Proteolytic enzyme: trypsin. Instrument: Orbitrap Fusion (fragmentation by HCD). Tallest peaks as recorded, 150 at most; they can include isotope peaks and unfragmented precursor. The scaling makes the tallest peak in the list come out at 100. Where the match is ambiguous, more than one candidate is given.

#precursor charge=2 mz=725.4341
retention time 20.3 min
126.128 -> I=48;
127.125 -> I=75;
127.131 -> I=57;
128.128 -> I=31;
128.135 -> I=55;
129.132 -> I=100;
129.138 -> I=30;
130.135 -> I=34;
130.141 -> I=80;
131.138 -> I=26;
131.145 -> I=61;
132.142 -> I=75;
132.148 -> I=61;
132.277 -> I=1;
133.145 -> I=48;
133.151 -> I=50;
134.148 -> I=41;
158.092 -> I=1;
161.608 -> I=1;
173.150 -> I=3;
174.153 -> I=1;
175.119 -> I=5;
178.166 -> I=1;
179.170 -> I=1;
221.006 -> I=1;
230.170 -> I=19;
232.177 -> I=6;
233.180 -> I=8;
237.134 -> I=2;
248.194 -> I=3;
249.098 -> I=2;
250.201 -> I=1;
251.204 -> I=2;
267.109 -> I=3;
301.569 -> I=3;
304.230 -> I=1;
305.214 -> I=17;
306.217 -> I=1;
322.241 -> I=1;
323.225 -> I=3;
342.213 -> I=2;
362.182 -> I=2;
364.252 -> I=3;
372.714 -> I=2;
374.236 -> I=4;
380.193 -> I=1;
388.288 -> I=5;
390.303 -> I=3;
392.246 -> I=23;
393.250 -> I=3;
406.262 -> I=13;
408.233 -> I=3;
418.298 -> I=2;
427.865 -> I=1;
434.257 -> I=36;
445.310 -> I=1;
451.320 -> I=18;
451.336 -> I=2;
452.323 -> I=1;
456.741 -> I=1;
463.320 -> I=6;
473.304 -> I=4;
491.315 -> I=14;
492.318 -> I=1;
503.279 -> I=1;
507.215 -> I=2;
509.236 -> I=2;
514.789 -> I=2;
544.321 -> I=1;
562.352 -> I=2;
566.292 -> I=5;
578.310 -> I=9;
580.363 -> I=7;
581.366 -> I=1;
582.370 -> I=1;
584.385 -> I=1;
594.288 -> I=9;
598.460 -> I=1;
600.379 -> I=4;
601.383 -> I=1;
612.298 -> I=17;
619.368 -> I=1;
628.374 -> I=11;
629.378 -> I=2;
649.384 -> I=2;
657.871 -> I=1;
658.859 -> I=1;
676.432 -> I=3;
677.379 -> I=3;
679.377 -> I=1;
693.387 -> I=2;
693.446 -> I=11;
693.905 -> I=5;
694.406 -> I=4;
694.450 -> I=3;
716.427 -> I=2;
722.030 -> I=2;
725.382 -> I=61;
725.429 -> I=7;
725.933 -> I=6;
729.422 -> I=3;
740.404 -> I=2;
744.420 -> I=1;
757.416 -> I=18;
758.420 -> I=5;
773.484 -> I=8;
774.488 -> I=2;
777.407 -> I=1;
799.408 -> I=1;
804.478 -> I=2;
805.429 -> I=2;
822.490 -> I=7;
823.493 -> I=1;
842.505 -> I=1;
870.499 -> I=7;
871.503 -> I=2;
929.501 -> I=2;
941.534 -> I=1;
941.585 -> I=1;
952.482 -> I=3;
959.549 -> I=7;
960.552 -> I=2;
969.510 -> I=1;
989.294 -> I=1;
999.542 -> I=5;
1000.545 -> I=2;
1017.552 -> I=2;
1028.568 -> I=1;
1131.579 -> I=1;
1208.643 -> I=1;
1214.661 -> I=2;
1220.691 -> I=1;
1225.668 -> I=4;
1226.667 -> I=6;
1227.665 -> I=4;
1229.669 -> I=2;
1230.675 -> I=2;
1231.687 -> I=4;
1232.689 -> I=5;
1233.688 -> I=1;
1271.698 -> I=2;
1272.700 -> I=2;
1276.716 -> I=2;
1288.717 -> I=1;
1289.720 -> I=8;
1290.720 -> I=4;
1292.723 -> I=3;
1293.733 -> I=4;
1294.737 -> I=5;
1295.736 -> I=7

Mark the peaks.
451.320 [y1+ +K[TMTpro]], 580.363 [y2+ +E], 693.446 [y3+ +L], 822.490 [y4+ +E], 959.549 [y5+ +H], 392.246 [b1+ +[TMTpro]-S], 491.315 [b2+ +V], 628.374 [b3+ +H], 757.416 [b4+ +E], 870.499 [b5+ +L], 999.542 [b6+ +E], 562.352 [y2-H2O+], 804.478 [y4-H2O+], 941.534 [y5-H2O+], 473.304 [b2-H2O+], 364.252 [a1+], 463.320 [a2+], 600.379 [a3+], 729.422 [a4+], 842.505 [a5+], 716.427 [parent-H2O++], 725.429 [parent++], 362.182 [HEL-H2O internal], 380.193 [HEL internal], 509.236 [HELE internal], 305.214 [whole tag], 126.128 [reporter ion], 127.125 [reporter ion], 127.131 [reporter ion], 128.128 [reporter ion], 128.135 [reporter ion], 129.132 [reporter ion], 129.138 [reporter ion], 130.135 [reporter ion], 130.141 [reporter ion], 131.138 [reporter ion], 131.145 [reporter ion], 132.142 [reporter ion], 132.148 [reporter ion], 133.145 [reporter ion], 133.151 [reporter ion], 134.148 [reporter ion], 306.217 [whole tag isotope], 393.250 [b1+ isotope], 452.323 [y1+ isotope], 492.318 [b2+ isotope], 581.366 [y2+ isotope], 582.370 [y2+ 2nd isotope], 601.383 [a3+ isotope], 629.378 [b3+ isotope], 694.450 [y3+ isotope], 725.933 [parent++ isotope], 758.420 [b4+ isotope], 823.493 [y4+ isotope], 871.503 [b5+ isotope], 960.552 [y5+ isotope], 1000.545 [b6+ isotope]

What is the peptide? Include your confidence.
[TMTpro]-SVHELEK[TMTpro] 0.99

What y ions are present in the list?
y1, y2, y3, y4 and y5.

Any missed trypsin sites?
None were missed.

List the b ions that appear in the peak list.
b1, b2, b3, b4, b5 and b6.